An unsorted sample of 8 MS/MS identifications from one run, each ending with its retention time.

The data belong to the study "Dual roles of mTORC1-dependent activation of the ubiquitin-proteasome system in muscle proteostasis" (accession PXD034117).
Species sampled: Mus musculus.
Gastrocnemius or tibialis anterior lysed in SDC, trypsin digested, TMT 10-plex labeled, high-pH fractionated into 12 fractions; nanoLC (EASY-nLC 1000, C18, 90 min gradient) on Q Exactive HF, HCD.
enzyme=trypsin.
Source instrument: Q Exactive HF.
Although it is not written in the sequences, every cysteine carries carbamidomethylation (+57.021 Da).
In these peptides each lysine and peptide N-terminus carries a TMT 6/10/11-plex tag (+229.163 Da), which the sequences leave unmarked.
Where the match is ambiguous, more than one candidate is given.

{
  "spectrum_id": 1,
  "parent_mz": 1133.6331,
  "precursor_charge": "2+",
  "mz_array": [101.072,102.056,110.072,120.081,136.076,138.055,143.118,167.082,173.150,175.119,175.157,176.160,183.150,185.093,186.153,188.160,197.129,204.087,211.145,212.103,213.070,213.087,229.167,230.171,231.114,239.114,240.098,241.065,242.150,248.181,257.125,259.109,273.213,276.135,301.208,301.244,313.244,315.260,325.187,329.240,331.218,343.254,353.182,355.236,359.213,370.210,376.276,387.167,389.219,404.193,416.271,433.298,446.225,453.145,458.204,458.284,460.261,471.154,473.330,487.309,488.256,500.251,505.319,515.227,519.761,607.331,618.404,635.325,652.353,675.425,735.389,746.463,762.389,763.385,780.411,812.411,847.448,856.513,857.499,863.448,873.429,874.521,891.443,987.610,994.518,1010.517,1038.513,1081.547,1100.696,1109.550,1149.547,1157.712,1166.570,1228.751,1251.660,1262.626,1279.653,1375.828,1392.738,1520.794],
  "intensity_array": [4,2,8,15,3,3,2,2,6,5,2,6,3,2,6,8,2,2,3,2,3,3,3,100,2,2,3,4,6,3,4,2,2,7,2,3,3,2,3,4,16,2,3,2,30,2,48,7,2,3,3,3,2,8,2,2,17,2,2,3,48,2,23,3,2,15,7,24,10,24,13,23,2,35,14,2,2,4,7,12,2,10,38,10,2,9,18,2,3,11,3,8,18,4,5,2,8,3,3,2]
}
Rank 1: EEFQQFAGLLQAGIEK - very strong, 99%
Assignments:
- 101.072: Imm-Q
- 102.056: Imm-E
- 120.081: Imm-F
- 230.171: tag ion
- 242.150: int. LQ
- 257.125: int. QQ
- 276.135: int. FQ
- 331.218: a1
- 355.236: int. LLQ
- 359.213: b1
- 370.210: int. LQAG
- 376.276: y1
- 389.219: int. FAGL
- 404.193: int. FQQ
- 460.261: a2
- 487.309: y2-H2O
- 488.256: b2
- 505.319: y2
- 607.331: a3
- 618.404: y3
- 635.325: b3
- 675.425: y4
- 735.389: a4
- 746.463: y5
- 763.385: b4
- 856.513: y6-H2O
- 857.499: y6-NH3
- 863.448: a5
- 873.429: b5-H2O
- 874.521: y6
- 891.443: b5
- 987.610: y7
- 1010.517: a6
- 1038.513: b6
- 1081.547: a7
- 1100.696: y8
- 1109.550: b7
- 1149.547: b8-NH3
- 1157.712: y9
- 1166.570: b8
- 1228.751: y10
- 1251.660: a9
- 1262.626: b9-NH3
- 1279.653: b9
- 1375.828: y11
- 1392.738: b10
- 1520.794: b11
RT (min): 89.0

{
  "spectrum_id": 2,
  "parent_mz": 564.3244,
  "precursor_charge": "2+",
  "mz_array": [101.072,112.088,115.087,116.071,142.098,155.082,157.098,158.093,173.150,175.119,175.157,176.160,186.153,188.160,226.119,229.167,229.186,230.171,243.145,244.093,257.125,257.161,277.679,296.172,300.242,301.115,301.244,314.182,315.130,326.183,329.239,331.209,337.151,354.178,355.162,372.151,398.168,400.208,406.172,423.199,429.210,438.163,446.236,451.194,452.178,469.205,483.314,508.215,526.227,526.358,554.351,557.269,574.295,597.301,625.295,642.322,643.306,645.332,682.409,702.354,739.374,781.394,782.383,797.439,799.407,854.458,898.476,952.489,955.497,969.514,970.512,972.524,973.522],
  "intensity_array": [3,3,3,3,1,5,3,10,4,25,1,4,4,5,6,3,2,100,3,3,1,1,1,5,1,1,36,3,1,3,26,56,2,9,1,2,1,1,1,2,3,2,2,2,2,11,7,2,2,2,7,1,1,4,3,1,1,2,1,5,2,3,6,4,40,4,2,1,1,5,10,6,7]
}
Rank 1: VPGAQDGVR - very strong, 99%
Assignments:
- 101.072: Imm-Q
- 112.088: Imm-R-NH3
- 155.082: int. PG
- 157.098: int. GV
- 158.093: y1-NH3
- 175.119: y1
- 226.119: int. PGA
- 230.171: tag ion
- 244.093: int. QD
- 257.125: int. GAQ
- 257.161: y2-NH3
- 301.115: int. QDG
- 301.244: a1
- 314.182: y3-NH3
- 315.130: int. AQD
- 329.239: b1
- 331.209: y3
- 354.178: int. PGAQ
- 372.151: int. GAQD
- 400.208: y8++
- 429.210: y4-NH3
- 446.236: y4
- 469.205: int. PGAQD
- 483.314: b3
- 526.227: int. PGAQDG
- 526.358: a4
- 554.351: b4
- 557.269: y5-NH3
- 574.295: y5
- 645.332: y6
- 682.409: b5
- 702.354: y7
- 781.394: y8-H2O
- 782.383: y8-NH3
- 797.439: b6
- 799.407: y8
- 854.458: b7
RT (min): 24.8

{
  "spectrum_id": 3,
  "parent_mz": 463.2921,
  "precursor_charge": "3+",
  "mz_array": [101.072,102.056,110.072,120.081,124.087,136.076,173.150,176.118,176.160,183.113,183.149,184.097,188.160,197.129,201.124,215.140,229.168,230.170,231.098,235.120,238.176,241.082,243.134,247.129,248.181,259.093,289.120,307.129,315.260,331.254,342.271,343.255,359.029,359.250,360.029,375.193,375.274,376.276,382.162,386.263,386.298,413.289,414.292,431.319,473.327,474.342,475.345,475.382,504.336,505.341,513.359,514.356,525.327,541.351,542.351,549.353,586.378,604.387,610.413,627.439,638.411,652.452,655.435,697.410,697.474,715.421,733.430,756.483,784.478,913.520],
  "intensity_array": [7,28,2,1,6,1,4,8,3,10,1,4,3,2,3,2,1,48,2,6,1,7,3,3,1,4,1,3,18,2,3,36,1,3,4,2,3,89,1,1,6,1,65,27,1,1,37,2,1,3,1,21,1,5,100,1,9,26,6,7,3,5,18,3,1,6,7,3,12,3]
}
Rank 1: IAQLEEVK - very strong, 99%
Assignments:
- 101.072: Imm-Q
- 102.056: Imm-E
- 215.140: int. LE-CO
- 230.170: tag ion
- 231.098: int. EE-CO
- 238.176: y2++
- 241.082: int. EE-H2O
- 243.134: int. LE
- 259.093: int. EE
- 315.260: a1
- 343.255: b1
- 359.250: y1-NH3
- 376.276: y1
- 386.298: a2
- 414.292: b2
- 475.345: y2
- 514.356: a3
- 525.327: b3-NH3
- 542.351: b3
- 586.378: y3-H2O
- 604.387: y3
- 627.439: a4
- 638.411: b4-NH3
- 655.435: b4
- 715.421: y4-H2O
- 733.430: y4
- 756.483: a5
- 784.478: b5
- 913.520: b6
RT (min): 53.7

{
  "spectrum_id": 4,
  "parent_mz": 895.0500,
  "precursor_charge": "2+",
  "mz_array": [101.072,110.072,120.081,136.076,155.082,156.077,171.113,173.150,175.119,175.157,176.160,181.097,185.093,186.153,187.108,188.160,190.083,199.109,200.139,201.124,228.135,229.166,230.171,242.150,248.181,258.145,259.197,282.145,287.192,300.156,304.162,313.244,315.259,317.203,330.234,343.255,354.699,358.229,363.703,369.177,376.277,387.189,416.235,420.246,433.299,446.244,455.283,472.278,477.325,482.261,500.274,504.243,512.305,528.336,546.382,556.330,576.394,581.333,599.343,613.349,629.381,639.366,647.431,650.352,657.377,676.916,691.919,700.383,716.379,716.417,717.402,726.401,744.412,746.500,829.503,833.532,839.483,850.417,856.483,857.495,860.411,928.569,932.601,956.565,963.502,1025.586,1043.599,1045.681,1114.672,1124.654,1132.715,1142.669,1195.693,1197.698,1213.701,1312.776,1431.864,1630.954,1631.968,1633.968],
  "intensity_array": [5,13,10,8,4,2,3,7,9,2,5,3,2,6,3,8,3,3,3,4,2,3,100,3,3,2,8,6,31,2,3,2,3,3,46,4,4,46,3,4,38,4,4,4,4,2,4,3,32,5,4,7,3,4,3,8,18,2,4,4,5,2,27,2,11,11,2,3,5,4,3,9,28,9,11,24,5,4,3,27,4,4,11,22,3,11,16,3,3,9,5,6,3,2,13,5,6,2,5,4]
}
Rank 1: GAPTTSLVSVAVTK - very strong, 99%
Assignments:
- 171.113: int. VA
- 181.097: int. PT-H2O
- 187.108: int. VS
- 199.109: int. PT
- 201.124: int. SL
- 230.171: tag ion
- 258.145: int. SVA
- 259.197: a1
- 282.145: int. PTT-H2O
- 287.192: b1
- 300.156: int. PTT
- 330.234: a2
- 358.229: b2
- 376.277: y1
- 387.189: int. PTTS
- 455.283: b3
- 477.325: y2
- 500.274: int. PTTSL
- 528.336: a4
- 556.330: b4
- 576.394: y3
- 599.343: int. PTTSLV
- 629.381: a5
- 639.366: b5-H2O
- 647.431: y4
- 657.377: b5
- 716.417: a6
- 726.401: b6-H2O
- 744.412: b6
- 746.500: y5
- 829.503: a7
- 833.532: y6
- 839.483: b7-H2O
- 857.495: b7
- 928.569: a8
- 932.601: y7
- 956.565: b8
- 1025.586: b9-H2O
- 1043.599: b9
- 1045.681: y8
- 1114.672: a10
- 1124.654: b10-H2O
- 1132.715: y9
- 1142.669: b10
- 1195.693: b11-H2O
- 1213.701: b11
- 1312.776: b12
- 1431.864: y12
RT (min): 57.5

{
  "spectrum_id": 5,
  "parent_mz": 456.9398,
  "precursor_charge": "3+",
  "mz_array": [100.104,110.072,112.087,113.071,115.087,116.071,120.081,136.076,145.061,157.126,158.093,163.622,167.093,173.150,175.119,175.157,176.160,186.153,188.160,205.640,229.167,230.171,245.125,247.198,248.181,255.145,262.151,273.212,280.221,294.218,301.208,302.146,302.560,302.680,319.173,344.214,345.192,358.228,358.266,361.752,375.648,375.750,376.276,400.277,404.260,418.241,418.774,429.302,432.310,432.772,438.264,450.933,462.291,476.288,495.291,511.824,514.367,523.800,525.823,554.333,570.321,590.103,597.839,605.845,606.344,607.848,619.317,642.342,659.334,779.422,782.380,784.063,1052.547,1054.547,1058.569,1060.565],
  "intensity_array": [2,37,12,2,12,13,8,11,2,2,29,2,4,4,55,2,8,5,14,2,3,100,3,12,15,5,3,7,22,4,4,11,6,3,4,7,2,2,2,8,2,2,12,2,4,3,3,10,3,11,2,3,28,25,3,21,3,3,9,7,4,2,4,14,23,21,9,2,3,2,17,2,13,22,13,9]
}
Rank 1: KYGGSVGSR - very strong, 99%
Assignments:
- 112.087: Imm-R-NH3
- 136.076: Imm-Y
- 158.093: y1-NH3
- 175.119: y1
- 230.171: tag ion
- 245.125: y2-NH3
- 262.151: y2
- 294.218: b1++
- 302.146: y3-NH3
- 319.173: y3
- 375.750: b2++
- 404.260: b3++
- 418.241: y4
- 432.772: b4++
- 450.933: precursor-H2O+++
- 476.288: b5++
- 525.823: b6++
- 554.333: b7++
- 619.317: y7
- 782.380: y8
RT (min): 21.2

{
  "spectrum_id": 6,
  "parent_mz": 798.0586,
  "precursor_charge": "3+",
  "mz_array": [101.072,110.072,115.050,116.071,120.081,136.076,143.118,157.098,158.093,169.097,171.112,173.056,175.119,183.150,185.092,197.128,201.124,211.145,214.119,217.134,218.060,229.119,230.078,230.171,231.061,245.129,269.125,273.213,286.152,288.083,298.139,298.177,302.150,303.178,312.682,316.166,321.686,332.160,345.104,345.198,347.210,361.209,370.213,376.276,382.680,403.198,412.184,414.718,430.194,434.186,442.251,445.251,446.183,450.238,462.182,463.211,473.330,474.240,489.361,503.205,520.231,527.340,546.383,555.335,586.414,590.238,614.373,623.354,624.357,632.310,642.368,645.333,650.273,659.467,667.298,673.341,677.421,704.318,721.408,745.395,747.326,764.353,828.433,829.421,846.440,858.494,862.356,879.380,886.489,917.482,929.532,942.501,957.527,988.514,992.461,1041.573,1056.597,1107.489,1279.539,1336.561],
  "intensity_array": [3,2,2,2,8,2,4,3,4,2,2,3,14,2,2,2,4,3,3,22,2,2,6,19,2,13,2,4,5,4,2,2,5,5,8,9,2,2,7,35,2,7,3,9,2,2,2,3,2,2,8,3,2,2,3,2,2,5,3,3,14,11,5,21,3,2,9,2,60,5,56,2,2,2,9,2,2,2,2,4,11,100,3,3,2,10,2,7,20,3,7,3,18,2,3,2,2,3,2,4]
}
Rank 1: DPLSPFAVGGDDLDPFGCQR - very strong, 99%
Assignments:
- 101.072: Imm-Q
- 115.050: int. GG
- 120.081: Imm-F
- 143.118: int. AV-CO
- 157.098: int. VG
- 158.093: y1-NH3
- 171.112: int. AV
- 173.056: int. GD
- 175.119: y1
- 183.150: int. PL-CO
- 185.092: int. SP
- 201.124: int. LS
- 211.145: int. PL
- 214.119: int. VGG
- 217.134: int. PF-CO
- 218.060: int. GC
- 229.119: int. DL
- 230.078: int. GGD
- 230.171: tag ion
- 231.061: int. DD
- 245.129: int. PF
- 286.152: y2-NH3
- 288.083: int. GDD
- 298.177: int. PLS
- 302.150: int. PFG
- 303.178: y2
- 316.166: int. PFA
- 332.160: int. SPF
- 345.104: int. GGDD
- 345.198: b1
- 382.680: y6++
- 403.198: int. SPFA
- 442.251: b2
- 446.183: y3-NH3
- 462.182: int. PFGC
- 463.211: y3
- 503.205: y4-NH3
- 520.231: y4
- 527.340: a3
- 555.335: b3
- 590.238: int. PFGCQ
- 614.373: a4
- 624.357: b4-H2O
- 642.368: b4
- 650.273: y5-NH3
- 667.298: y5
- 721.408: b5-H2O
- 747.326: y6-NH3
- 764.353: y6
- 858.494: a6
- 862.356: y7-NH3
- 879.380: y7
- 886.489: b6
- 929.532: a7
- 957.527: b7
- 992.461: y8
- 1056.597: b8
- 1107.489: y9
- 1279.539: y11
- 1336.561: y12
RT (min): 86.9

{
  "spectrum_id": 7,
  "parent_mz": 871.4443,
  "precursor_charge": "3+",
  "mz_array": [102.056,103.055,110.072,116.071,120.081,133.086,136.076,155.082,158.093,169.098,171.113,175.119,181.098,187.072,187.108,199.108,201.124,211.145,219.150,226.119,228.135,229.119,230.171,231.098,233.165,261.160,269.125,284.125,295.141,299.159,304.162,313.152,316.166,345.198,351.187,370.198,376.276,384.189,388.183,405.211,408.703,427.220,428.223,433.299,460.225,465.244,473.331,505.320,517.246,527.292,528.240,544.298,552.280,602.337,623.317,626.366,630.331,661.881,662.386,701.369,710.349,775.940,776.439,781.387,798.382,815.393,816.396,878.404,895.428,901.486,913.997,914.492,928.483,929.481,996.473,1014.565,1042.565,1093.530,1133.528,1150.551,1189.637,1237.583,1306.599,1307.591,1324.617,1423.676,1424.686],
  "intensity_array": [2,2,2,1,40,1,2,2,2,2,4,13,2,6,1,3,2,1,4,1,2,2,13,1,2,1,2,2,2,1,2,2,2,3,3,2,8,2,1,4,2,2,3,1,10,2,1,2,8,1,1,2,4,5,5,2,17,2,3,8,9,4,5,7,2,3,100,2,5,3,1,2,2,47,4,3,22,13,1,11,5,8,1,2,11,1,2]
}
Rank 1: DDGLADLLFVSSGPTNASAFTER - very strong, 99%
Assignments:
- 102.056: Imm-E
- 120.081: Imm-F
- 155.082: int. GP
- 158.093: y1-NH3
- 169.098: int. VS-H2O
- 171.113: int. GL
- 175.119: y1
- 181.098: int. PT-H2O
- 187.072: int. AD
- 187.108: int. VS
- 199.108: int. PT
- 201.124: int. DL-CO
- 229.119: int. DL
- 230.171: tag ion
- 231.098: int. TE
- 233.165: int. LF-CO
- 261.160: int. LF
- 295.141: int. PTN-H2O
- 304.162: y2
- 313.152: int. PTN
- 345.198: b1
- 384.189: int. PTNA
- 388.183: y3-NH3
- 405.211: y3
- 460.225: b2
- 517.246: b3
- 552.280: y4
- 602.337: a4
- 623.317: y5
- 630.331: b4
- 701.369: b5
- 710.349: y6
- 781.387: y7
- 798.382: b6-H2O
- 816.396: b6
- 878.404: y8-NH3
- 895.428: y8
- 901.486: a7
- 929.481: b7
- 996.473: y9
- 1014.565: a8
- 1042.565: b8
- 1093.530: y10
- 1133.528: y11-NH3
- 1150.551: y11
- 1189.637: b9
- 1237.583: y12
- 1306.599: y13-H2O
- 1307.591: y13-NH3
- 1324.617: y13
- 1423.676: y14
- 1424.686: y14 isotope
RT (min): 89.4

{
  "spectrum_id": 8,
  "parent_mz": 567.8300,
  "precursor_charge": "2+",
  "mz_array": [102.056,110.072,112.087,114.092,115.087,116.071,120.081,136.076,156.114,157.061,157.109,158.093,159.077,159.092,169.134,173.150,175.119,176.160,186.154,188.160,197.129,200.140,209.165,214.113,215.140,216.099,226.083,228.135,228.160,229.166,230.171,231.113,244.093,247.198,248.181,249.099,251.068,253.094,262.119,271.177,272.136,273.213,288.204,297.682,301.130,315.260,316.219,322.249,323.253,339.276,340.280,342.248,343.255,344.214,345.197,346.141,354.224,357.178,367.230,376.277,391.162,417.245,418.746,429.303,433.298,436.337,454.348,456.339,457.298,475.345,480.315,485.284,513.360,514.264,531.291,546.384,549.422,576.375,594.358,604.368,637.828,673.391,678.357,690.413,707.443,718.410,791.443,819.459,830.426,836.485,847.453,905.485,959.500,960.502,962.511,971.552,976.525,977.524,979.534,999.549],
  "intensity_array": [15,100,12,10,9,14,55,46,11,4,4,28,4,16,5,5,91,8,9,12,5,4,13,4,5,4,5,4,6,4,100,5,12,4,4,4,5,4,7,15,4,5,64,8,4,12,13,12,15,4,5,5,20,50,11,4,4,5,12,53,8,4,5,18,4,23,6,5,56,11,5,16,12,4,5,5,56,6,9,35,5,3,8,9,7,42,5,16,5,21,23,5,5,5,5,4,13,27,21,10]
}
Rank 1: NLFNELR - very strong, 99%
Assignments:
- 102.056: Imm-E
- 112.087: Imm-R-NH3
- 120.081: Imm-F
- 157.109: y1-H2O
- 158.093: y1-NH3
- 175.119: y1
- 230.171: tag ion
- 271.177: y2-NH3
- 288.204: y2
- 316.219: a1
- 344.214: b1
- 357.178: int. NEL
- 391.162: int. FNE
- 417.245: y3
- 429.303: a2
- 457.298: b2
- 514.264: y4-NH3
- 531.291: y4
- 576.375: a3
- 604.368: b3
- 678.357: y5
- 690.413: a4
- 718.410: b4
- 791.443: y6
- 819.459: a5
- 830.426: b5-NH3
- 847.453: b5
RT (min): 55.4